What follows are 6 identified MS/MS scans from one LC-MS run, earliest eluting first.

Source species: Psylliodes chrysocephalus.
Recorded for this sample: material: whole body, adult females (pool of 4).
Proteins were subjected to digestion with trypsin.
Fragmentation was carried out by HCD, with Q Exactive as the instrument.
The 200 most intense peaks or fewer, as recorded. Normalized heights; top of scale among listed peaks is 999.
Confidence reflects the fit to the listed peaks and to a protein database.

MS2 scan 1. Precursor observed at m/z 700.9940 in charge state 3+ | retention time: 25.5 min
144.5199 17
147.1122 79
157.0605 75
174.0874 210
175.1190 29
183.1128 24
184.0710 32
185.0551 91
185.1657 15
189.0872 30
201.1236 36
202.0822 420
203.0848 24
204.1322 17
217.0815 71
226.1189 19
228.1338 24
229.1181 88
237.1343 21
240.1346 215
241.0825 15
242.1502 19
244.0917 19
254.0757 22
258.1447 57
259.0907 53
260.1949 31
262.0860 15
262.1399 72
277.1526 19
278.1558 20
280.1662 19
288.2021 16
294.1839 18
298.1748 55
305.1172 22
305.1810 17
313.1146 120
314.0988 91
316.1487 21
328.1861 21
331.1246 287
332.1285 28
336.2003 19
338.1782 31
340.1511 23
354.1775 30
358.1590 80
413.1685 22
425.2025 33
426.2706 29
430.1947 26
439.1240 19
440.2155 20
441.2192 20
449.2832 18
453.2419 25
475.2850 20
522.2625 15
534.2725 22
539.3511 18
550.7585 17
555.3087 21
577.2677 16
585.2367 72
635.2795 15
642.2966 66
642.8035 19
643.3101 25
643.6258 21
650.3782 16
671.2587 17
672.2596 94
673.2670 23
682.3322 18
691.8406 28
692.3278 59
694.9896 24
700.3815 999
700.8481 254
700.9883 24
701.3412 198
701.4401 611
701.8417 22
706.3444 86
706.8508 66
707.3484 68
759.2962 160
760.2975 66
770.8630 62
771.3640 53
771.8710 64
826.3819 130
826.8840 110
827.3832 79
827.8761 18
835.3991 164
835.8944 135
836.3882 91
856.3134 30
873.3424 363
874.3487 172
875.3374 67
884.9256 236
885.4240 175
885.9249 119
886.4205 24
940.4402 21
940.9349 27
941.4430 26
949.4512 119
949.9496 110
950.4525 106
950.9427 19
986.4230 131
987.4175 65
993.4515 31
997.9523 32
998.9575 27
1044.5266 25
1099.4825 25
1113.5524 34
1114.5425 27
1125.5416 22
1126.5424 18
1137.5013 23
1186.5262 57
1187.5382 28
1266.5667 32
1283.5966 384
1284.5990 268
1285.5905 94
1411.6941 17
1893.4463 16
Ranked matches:
1) NSEVEEKPSLINSSC[Carbamidomethyl]YDK as its M+2 isotope [99%]
Monoisotopic mass: 2097.9525 Da
Share of listed intensity explained: 64%
Fragment annotation:
202.0822 b2
1283.5966 y11
873.3424 y7
331.1246 b3
1284.5990 y11 iso1
884.9256 y15^2
240.1346 internal-EK-H2O
174.0874 a2
885.4240 y15^2 iso1
874.3487 y7 iso1
835.3991 y14^2
759.2962 y6
835.8944 y14^2 iso1
986.4230 y8
826.3819 y14-H2O^2
313.1146 b3-H2O
885.9249 y15^2 iso2
949.4512 y16^2
826.8840 y14-H2O^2 iso1
949.9496 y16^2 iso1
950.4525 y16^2 iso2
672.2596 y5
185.0551 b2-NH3
314.0988 b3-NH3
229.1181 internal-EV
706.3444 y12^2
358.1590 internal-EVE
827.3832 y14-H2O^2 iso2
147.1122 y1
262.1399 y2
585.2367 y4
217.0815 internal-SE
707.3484 y12^2 iso2
706.8508 y12^2 iso1
642.2966 y11^2
760.2975 y6 iso1
771.8710 y13^2 iso2
770.8630 y13^2
1186.5262 y10
258.1447 internal-EK
298.1748 internal-PSL
259.0907 internal-EE
771.3640 y13^2 iso1
201.1236 internal-SL
1113.5524 b10
425.2025 y3
1266.5667 y11-NH3
184.0710 b2-H2O
189.0872 internal-SE-CO
856.3134 y7-NH3
426.2706 internal-KPSL
332.1285 b3 iso1
1187.5382 y10 iso1
940.9349 y16-NH3^2
941.4430 y16-NH3^2 iso1
430.1947 b4
643.3101 y11^2 iso2
203.0848 b2 iso1
228.1338 internal-IN
886.4205 y15^2 iso3
183.1128 internal-SL-H2O
673.2670 y5 iso1
340.1511 internal-EVE-H2O
413.1685 b4-NH3
316.1487 internal-SEV
940.4402 y16-H2O^2
280.1662 internal-PSL-H2O
642.8035 y11^2 iso1
1411.6941 y12
671.2587 b6-NH3
241.0825 internal-EE-H2O

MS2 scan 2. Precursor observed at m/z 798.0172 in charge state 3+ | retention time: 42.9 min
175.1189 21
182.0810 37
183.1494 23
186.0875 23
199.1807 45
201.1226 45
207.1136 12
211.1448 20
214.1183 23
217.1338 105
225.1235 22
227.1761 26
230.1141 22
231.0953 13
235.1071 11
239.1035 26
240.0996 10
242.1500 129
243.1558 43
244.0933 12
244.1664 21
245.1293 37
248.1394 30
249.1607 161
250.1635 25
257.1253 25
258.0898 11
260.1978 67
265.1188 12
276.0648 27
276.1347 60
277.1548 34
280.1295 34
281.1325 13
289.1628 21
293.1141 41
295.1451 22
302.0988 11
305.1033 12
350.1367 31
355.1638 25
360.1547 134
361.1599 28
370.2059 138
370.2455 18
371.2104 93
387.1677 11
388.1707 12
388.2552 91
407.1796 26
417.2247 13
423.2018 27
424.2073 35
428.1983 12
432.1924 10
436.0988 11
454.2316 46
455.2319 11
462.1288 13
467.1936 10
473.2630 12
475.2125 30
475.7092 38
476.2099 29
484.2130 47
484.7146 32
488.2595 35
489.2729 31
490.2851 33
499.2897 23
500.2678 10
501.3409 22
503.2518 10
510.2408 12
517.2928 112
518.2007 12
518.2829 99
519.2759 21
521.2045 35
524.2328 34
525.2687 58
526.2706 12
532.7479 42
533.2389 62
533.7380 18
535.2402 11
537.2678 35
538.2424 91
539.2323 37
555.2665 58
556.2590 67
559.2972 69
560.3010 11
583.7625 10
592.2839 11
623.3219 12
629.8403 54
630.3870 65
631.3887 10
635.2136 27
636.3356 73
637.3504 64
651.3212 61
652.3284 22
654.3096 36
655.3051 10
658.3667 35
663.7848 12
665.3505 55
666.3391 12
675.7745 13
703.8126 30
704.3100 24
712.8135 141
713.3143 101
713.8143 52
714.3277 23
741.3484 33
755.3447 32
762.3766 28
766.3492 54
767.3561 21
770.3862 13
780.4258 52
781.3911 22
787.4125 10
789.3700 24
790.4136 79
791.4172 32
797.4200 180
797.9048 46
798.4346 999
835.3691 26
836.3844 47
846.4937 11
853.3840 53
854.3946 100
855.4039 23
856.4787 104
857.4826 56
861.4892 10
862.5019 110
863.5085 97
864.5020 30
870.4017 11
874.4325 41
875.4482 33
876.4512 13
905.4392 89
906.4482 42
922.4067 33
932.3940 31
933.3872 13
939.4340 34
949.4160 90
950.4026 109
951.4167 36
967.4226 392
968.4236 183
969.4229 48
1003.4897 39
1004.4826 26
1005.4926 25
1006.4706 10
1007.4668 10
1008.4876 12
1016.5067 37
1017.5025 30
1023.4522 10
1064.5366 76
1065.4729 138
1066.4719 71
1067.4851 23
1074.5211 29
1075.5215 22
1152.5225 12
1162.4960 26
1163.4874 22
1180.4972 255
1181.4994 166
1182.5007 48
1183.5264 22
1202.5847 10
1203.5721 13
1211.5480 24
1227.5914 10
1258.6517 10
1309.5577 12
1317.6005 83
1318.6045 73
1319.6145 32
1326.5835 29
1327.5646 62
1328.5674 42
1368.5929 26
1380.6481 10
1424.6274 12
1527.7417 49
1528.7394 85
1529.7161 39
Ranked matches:
1) ANTNHIDSNPFDC[Carbamidomethyl]DC[Carbamidomethyl]LEQIK as its M+1 isotope [99%]
Monoisotopic mass: 2390.0267 Da
Share of listed intensity explained: 43%
Fragment annotation:
967.4226 b9
1180.4972 y9
968.4236 b9 iso1
1181.4994 y9 iso1
712.8135 y11^2
1065.4729 y8
360.1547 internal-PFD
242.1500 internal-QI
517.2928 y4
950.4026 b9-NH3
217.1338 internal-PF-CO
713.3143 y11^2 iso1
854.3946 b8 iso1
388.2552 y3
538.2424 b5
949.4160 b9-H2O
905.4392 y7
790.4136 y6
1066.4719 y8 iso1
260.1978 y2
630.3870 y5
533.2389 y8^2
1327.5646 y10
651.3212 b6
766.3492 b7
853.3840 b8
713.8143 y11^2 iso2
1182.5007 y9 iso2
969.4229 b9 iso2
484.2130 b9^2
243.1558 internal-QI iso1
532.7479 b10^2
1328.5674 y10 iso1
906.4482 y7 iso1
245.1293 internal-PF
521.2045 b5-NH3
524.2328 b10-NH3^2
939.4340 a9
791.4172 y6 iso1
484.7146 b9^2 iso1
475.2125 b9-H2O^2
703.8126 y11-H2O^2
1326.5835 b12
361.1599 internal-PFD iso1
276.0648 internal-DC[Carbamidomethyl]
635.2136 internal-PFDC[Carbamidomethyl]D
1162.4960 y9-H2O
835.3691 b8-H2O
1211.5480 b11
704.3100 y11-H2O^2 iso1
855.4039 b8 iso2
186.0875 b2
499.2897 y4-H2O
652.3284 b6 iso1
767.3561 b7 iso1
533.7380 y8^2 iso1
370.2455 y3-H2O
510.2408 a5
623.3219 a6
1424.6274 y11
1309.5577 b12-NH3
663.7848 b12^2
436.0988 internal-C[Carbamidomethyl]DC[Carbamidomethyl]
500.2678 y4-NH3
631.3887 y5 iso1

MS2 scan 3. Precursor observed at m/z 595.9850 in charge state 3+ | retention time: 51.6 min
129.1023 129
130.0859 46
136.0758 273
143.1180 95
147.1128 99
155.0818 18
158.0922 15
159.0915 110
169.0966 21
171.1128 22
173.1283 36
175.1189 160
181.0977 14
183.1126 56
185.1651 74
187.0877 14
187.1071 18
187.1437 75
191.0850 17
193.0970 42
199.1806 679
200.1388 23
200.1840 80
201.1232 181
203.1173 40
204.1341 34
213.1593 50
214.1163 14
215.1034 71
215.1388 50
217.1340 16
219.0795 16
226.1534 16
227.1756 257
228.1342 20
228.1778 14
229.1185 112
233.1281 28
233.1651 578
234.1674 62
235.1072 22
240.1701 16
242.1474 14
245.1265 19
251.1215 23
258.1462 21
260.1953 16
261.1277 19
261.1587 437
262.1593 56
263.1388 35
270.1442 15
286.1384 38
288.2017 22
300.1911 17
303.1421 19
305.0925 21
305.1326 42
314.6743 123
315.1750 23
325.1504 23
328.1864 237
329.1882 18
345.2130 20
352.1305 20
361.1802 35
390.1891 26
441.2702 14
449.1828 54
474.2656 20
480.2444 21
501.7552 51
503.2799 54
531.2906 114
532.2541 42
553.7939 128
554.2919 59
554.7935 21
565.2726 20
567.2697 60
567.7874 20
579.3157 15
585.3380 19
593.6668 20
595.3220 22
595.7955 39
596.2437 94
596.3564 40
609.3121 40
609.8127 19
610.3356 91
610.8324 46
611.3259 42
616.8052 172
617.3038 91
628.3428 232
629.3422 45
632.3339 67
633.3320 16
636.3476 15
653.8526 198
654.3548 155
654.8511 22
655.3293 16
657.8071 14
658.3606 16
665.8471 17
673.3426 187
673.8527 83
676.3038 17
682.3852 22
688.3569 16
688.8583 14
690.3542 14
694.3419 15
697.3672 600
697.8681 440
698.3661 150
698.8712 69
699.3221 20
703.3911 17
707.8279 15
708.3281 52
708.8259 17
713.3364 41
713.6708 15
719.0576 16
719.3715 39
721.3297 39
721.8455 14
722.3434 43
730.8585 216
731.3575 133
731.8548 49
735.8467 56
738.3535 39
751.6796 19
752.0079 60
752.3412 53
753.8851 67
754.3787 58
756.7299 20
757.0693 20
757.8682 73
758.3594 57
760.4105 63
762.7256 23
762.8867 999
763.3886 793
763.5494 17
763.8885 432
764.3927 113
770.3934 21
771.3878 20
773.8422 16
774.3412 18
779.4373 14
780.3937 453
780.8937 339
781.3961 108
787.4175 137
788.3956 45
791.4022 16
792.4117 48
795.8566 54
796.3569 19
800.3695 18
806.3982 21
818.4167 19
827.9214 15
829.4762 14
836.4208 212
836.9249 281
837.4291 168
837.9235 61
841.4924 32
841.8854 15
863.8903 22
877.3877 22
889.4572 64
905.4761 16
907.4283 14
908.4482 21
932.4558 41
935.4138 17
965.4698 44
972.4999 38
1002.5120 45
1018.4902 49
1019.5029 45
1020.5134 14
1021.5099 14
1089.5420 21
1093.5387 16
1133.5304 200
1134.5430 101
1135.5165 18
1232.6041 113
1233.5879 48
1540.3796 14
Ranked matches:
1) LFMSSIYRPPMSLSR as its M+1 isotope [90%]
Monoisotopic mass: 1783.9113 Da
Share of listed intensity explained: 44%
Fragment annotation:
762.8867 y13^2
763.3886 y13^2 iso1
697.3672 y12^2
233.1651 a2
697.8681 y12^2 iso1
261.1587 b2
763.8885 y13^2 iso2
836.9249 y14^2 iso1
136.0758 immonium Y
836.4208 y14^2
653.8526 y11^2
837.4291 y14^2 iso2
175.1189 y1
654.3548 y11^2 iso1
698.3661 y12^2 iso2
787.4175 y7
553.7939 y9^2
764.3927 y13^2 iso3
610.3356 y10^2
698.8712 y12^2 iso3
753.8851 b13-NH3^2
234.1674 a2 iso1
837.9235 y14^2 iso3
554.2919 y9^2 iso1
262.1593 b2 iso1
610.8324 y10^2 iso1
654.8511 y11^2 iso2
1089.5420 y9-NH3
770.3934 y7-NH3
554.7935 y9^2 iso2
245.1265 y2-NH3
688.3569 y12-H2O^2
158.0922 y1-NH3
690.3542 y6
688.8583 y12-H2O^2 iso1

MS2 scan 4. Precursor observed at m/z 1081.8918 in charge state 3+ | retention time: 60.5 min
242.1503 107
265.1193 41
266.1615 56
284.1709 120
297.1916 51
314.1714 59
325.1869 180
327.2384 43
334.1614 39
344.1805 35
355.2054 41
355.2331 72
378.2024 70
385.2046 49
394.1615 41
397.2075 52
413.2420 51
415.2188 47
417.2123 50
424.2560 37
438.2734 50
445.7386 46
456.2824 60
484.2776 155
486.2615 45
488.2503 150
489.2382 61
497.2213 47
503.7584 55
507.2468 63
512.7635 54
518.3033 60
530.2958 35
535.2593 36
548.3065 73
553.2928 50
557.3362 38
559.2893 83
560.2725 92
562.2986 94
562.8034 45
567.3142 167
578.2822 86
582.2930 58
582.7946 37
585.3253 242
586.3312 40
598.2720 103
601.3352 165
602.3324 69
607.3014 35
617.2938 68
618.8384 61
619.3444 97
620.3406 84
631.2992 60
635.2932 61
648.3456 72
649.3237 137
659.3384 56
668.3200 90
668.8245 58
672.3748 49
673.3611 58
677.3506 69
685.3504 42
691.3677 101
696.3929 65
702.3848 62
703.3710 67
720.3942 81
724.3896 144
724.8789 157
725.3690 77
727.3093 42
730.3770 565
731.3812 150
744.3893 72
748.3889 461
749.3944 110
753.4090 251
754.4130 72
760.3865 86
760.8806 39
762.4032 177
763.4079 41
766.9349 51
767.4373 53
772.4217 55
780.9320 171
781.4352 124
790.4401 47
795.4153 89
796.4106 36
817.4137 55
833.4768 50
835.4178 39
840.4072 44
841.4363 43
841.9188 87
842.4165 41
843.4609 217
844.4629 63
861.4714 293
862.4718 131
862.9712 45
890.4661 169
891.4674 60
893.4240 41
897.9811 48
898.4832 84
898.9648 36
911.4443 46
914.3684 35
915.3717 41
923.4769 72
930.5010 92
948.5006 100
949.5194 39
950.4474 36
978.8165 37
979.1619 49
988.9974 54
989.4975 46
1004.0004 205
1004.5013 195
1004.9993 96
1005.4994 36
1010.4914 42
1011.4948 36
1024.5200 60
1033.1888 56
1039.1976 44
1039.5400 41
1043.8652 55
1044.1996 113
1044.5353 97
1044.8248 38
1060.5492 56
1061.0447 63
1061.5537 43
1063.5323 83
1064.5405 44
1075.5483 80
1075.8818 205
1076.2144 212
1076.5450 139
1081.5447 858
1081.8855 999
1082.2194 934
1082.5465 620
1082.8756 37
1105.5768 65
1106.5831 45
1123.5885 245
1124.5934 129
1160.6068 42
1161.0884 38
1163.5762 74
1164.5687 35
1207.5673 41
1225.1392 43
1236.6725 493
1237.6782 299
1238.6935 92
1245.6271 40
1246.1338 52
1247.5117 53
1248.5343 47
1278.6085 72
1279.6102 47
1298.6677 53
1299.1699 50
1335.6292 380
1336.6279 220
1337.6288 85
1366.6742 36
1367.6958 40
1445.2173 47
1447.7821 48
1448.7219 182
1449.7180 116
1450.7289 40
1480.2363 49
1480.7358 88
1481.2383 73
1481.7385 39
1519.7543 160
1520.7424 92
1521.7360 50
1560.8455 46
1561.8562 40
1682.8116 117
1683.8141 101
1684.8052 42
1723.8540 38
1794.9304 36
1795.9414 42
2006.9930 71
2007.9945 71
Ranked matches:
1) IPVNSHFQTVLPNIYAIGDC[Carbamidomethyl]IHGPMLAHK as its M+1 isotope [98%]
Monoisotopic mass: 3241.6529 Da
Share of listed intensity explained: 43%
Fragment annotation:
1236.6725 b11
1335.6292 y12
1237.6782 b11 iso1
753.4090 y7
1123.5885 b10
1336.6279 y12 iso1
1076.2144 precursor-NH3^3 iso1
1004.0004 y18^2
1075.8818 precursor-NH3^3
1004.5013 y18^2 iso1
1448.7219 y13
325.1869 internal-LPN
780.9320 b14^2
890.4661 y8
1519.7543 y14
488.2503 internal-PNIY
724.3896 b13^2
1076.5450 precursor-NH3^3 iso2
1124.5934 b10 iso1
781.4352 b14^2 iso1
284.1709 y2
1682.8116 y15
1449.7180 y13 iso1
1044.1996 y28^3 iso1
242.1503 internal-AIG
1683.8141 y15 iso1
1044.5353 y28^3 iso2
619.3444 b11^2 iso1
1004.9993 y18^2 iso2
562.2986 b10^2
668.3200 y12^2
795.4153 b7
1480.7358 b27^2 iso1
841.9188 y15^2
760.3865 y14^2
1337.6288 y12 iso2
898.4832 b16^2 iso1
559.2893 internal-PNIYA
1075.5483 precursor-H2O^3
1163.5762 y10
1481.2383 b27^2 iso2
648.3456 b6
923.4769 b8
1278.6085 y11
754.4130 y7 iso1
2006.9930 y18
2007.9945 y18 iso1
1105.5768 b10-H2O
696.3929 y6
1061.0447 y19^2 iso1
618.8384 b11^2
631.2992 y11-NH3^2
891.4674 y8 iso1
1024.5200 b9
582.2930 y10^2
668.8245 y12^2 iso1
1060.5492 y19^2
266.1615 y2-H2O
503.7584 b9-H2O^2
772.4217 b14-NH3^2
1043.8652 y28^3
512.7635 b9^2
1246.1338 b22^2 iso1
438.2734 internal-LPNI
553.2928 b10-H2O^2
1480.2363 b27^2
672.3748 internal-PNIYAI
1447.7821 b13
897.9811 b16^2
1279.6102 y11 iso1
1560.8455 b14
445.7386 y8^2
1106.5831 b10-H2O iso1
562.8034 b10^2 iso1
1061.5537 y19^2 iso2
1684.8052 y15 iso2
1160.6068 y21^2
355.2054 y3
842.4165 y15^2 iso1
1245.6271 b22^2
1561.8562 b14 iso1
1450.7289 y13 iso2
1481.7385 b27^2 iso3
582.7946 y10^2 iso1
424.2560 b4
1005.4994 y18^2 iso3
535.2593 internal-PVNSH

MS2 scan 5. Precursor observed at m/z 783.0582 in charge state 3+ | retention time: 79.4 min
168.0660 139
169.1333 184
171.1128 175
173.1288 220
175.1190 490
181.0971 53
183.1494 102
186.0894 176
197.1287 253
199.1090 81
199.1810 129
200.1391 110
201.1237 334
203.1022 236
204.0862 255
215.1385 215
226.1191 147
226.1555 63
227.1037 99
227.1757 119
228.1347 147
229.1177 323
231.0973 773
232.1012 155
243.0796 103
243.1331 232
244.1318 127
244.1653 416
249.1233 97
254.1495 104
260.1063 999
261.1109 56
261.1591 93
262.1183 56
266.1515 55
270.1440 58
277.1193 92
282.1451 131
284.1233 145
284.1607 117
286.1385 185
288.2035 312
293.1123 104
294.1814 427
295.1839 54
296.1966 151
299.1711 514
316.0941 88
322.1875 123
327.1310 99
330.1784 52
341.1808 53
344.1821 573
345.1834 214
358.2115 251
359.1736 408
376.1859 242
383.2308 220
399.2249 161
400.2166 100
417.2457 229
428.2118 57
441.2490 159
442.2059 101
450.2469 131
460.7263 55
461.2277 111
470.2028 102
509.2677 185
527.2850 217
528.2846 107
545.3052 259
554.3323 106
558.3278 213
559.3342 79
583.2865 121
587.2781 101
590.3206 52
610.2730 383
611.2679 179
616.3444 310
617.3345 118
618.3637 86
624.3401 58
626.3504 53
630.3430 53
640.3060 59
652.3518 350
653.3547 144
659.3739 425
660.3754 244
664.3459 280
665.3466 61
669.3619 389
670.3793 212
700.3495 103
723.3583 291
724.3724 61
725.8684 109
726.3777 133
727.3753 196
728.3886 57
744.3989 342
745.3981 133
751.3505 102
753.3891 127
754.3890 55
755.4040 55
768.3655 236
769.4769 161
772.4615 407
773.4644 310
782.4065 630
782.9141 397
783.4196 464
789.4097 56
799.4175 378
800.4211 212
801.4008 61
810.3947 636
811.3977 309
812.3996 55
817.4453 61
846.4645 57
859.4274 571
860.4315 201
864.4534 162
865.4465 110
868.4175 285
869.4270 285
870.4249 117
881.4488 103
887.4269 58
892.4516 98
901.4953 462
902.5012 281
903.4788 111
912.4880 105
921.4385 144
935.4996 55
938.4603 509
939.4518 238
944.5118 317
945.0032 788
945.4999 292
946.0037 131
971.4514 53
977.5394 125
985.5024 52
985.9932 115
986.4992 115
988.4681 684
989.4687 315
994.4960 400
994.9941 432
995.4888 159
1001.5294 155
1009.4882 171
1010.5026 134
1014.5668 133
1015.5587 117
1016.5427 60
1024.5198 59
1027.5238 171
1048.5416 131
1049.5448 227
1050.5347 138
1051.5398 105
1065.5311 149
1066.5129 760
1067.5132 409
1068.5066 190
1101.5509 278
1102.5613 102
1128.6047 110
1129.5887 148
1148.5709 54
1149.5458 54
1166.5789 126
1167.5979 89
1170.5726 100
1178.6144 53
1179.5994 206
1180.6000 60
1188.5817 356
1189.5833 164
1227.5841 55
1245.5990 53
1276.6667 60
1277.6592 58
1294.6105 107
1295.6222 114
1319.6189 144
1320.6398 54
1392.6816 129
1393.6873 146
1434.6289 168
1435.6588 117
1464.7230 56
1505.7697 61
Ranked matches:
1) MQVPPVFIDMSLEDQAQELR as its M+1 isotope [99%]
Monoisotopic mass: 2345.1396 Da
Share of listed intensity explained: 28%
Fragment annotation:
260.1063 b2
988.4681 y8
859.4274 y7
175.1190 y1
994.9941 y17^2 iso1
294.1814 internal-VPP
359.1736 b3
994.4960 y17^2
669.3619 internal-PPVFID
799.4175 b7
1188.5817 y10
652.3518 b6
744.3989 y6
989.4687 y8 iso1
288.2035 y2
616.3444 y5
1101.5509 y9
545.3052 y4
376.1859 internal-FID
417.2457 y3
800.4211 b7 iso1
860.4315 y7 iso1
727.3753 y6-NH3
1027.5238 b9
1189.5833 y10 iso1
441.2490 internal-PPVF
995.4888 y17^2 iso2
1319.6189 y11
653.3547 b6 iso1
745.3981 y6 iso1
985.9932 y17-NH3^2
986.4992 y17-NH3^2 iso1
554.3323 internal-PPVFI
243.0796 b2-NH3
1102.5613 y9 iso1
1170.5726 y10-H2O
400.2166 y3-NH3
261.1109 b2 iso1
1227.5841 b11-H2O
295.1839 internal-VPP iso1
971.4514 y8-NH3
1245.5990 b11

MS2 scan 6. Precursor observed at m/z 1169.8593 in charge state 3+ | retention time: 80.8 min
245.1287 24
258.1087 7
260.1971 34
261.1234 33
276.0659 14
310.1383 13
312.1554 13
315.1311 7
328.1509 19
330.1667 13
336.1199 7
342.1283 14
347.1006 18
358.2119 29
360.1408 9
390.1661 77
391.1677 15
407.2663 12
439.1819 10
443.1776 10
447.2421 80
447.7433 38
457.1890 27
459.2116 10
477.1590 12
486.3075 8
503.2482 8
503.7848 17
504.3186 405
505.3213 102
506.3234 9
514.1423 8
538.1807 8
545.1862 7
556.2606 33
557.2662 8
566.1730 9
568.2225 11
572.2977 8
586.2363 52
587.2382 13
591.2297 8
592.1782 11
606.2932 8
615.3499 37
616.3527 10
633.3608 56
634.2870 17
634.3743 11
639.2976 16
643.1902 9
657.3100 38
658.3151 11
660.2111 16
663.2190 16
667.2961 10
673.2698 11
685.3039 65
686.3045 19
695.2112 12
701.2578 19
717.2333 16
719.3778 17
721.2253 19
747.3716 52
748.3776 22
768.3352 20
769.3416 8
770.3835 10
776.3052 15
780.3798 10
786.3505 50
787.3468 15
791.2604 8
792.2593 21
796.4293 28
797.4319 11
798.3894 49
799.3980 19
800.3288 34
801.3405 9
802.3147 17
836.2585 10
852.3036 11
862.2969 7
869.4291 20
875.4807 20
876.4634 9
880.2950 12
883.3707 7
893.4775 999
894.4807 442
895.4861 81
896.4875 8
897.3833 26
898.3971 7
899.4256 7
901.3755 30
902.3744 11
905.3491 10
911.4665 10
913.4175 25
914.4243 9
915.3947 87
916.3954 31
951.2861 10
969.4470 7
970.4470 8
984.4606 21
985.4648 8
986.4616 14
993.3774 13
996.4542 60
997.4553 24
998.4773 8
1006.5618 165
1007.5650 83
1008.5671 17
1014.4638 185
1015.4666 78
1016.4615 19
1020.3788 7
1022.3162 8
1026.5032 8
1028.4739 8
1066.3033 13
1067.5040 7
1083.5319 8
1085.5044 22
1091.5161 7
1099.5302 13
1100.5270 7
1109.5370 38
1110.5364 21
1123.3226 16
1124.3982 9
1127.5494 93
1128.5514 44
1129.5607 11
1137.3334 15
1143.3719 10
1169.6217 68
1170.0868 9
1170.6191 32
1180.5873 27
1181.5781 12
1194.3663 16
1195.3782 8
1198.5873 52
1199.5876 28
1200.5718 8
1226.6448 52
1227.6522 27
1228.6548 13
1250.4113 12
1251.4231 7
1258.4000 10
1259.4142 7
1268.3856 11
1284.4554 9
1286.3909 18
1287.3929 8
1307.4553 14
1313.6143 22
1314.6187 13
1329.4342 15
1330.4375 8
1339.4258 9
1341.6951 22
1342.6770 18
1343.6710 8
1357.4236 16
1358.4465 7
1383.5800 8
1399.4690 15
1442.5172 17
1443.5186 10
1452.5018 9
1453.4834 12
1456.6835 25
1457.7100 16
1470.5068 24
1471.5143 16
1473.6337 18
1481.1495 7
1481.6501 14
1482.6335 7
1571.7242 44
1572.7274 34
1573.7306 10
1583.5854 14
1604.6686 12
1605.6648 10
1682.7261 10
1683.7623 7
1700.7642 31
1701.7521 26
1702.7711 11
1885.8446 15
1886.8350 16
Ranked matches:
1) LTDPETEEVLADC[Carbamidomethyl]M[Oxidation]GQEDDDGYIPYEPFLK as its M+2 isotope [90%]
Monoisotopic mass: 3504.5113 Da
Share of listed intensity explained: 74%
Fragment annotation:
893.4775 y7
894.4807 y7 iso1
504.3186 y4
1014.4638 b9
1006.5618 y8
505.3213 y4 iso1
1127.5494 b10
915.3947 b8
1007.5650 y8 iso1
895.4861 y7 iso2
447.2421 y7^2
1015.4666 b9 iso1
390.1661 internal-PYE
685.3039 internal-PETEEV
996.4542 b9-H2O
633.3608 y5
1226.6448 y10
1198.5873 b11
586.2363 internal-PETEE
747.3716 internal-PYEPFL
786.3505 b7
1128.5514 b10 iso1
1571.7242 y13
1109.5370 b10-H2O
657.3100 b6
447.7433 y7^2 iso1
615.3499 y5-H2O
260.1971 y2
1572.7274 y13 iso1
261.1234 internal-PY
556.2606 b5
1700.7642 y14
916.3954 b8 iso1
358.2119 internal-PFL
796.4293 y6
1199.5876 b11 iso1
1227.6522 y10 iso1
897.3833 b8-H2O
245.1287 internal-PF
997.4553 b9-H2O iso1
748.3776 internal-PYEPFL iso1
1313.6143 b12
1110.5364 b10-H2O iso1
768.3352 b7-H2O
1016.4615 b9 iso2
328.1509 internal-PET
686.3045 internal-PETEEV iso1
1473.6337 b13
347.1006 internal-ADC[Carbamidomethyl]
1008.5671 y8 iso2
503.7848 y8^2
634.2870 internal-PYEPF
639.2976 b6-H2O
1886.8350 y16 iso1
787.3468 b7 iso1
1885.8446 y16
391.1677 internal-PYE iso1
342.1283 internal-DPE
276.0659 internal-DC[Carbamidomethyl]
310.1383 internal-PET-H2O
312.1554 b3-H2O
587.2382 internal-PETEE iso1
330.1667 b3
1314.6187 b12 iso1
1228.6548 y10 iso2
407.2663 y3
658.3151 b6 iso1
1129.5607 b10 iso2
797.4319 y6 iso1
443.1776 internal-TDPE
459.2116 internal-TEEV
616.3527 y5-H2O iso1
1573.7306 y13 iso2
506.3234 y4 iso2
360.1408 internal-ETE
486.3075 y4-H2O
896.4875 y7 iso3
503.2482 internal-IPYE
557.2662 b5 iso1
769.3416 b7-H2O iso1
336.1199 internal-DGY
258.1087 internal-QE
315.1311 internal-GQE